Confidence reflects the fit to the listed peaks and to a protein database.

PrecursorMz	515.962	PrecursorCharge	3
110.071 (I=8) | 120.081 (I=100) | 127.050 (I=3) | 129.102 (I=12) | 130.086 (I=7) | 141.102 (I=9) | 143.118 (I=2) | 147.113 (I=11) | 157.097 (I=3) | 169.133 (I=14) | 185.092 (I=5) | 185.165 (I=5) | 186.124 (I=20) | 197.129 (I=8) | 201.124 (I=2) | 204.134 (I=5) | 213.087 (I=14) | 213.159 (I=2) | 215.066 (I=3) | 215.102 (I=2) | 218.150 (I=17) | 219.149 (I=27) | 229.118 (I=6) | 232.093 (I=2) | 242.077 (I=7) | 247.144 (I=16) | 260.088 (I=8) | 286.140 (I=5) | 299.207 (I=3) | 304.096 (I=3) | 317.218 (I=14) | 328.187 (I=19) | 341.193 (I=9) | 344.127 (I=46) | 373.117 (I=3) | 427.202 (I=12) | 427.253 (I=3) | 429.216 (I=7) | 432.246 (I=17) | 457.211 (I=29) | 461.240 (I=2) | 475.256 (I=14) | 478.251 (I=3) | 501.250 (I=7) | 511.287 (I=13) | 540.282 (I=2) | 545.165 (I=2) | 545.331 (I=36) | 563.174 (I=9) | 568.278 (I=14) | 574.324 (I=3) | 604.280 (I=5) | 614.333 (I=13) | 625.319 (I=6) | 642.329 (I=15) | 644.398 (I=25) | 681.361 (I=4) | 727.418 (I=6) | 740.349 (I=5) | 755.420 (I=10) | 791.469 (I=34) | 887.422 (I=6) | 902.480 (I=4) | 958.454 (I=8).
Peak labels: 147.11 (y1 +K) | 218.15 (y2 +A) | 317.22 (y3 +V) | 432.25 (y4 +D) | 545.33 (y5 +I) | 644.40 (y6 +V) | 791.47 (y7 +F) | 186.12 (b1 +[Carbamidomethyl]-K) | 299.21 (b2 +I) | 511.29 (b4 +PD) | 642.33 (b5 +M) | 755.42 (b6 +I) | 902.48 (b7 +F) | 129.10 (y1-H2O) | 130.09 (y1-NH3) | 201.12 (y2-NH3) | 141.10 (b2-H2O²⁺) | 247.14 (b4-H2O²⁺) | 614.33 (a5) | 727.42 (a6) | 185.09 (PD-CO internal) | 185.17 (VI-CO internal) | 213.09 (PD internal) | 213.16 (VI internal) | 215.10 (DV internal) | 229.12 (ID internal) | 286.14 (DVA internal) | 328.19 (VID internal) | 344.13 (PDM internal) | 427.25 (VIDV internal) | 457.21 (IPDM internal) | 475.26 (FVID internal) | 604.28 (PDMIF internal) | 120.08 (F immonium)
Best hit: [Carbamidomethyl]-KIPDMIFVIDVAK - 80% or K[Carbamidomethyl]IPDMIFVIDVAK - 10%
Species: Helicobacter pylori
Measured neutral mass: 1544.864 Da

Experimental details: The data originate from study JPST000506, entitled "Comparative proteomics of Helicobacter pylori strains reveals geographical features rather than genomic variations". Sample details: organism: Helicobacter pylori. The digestion used trypsin.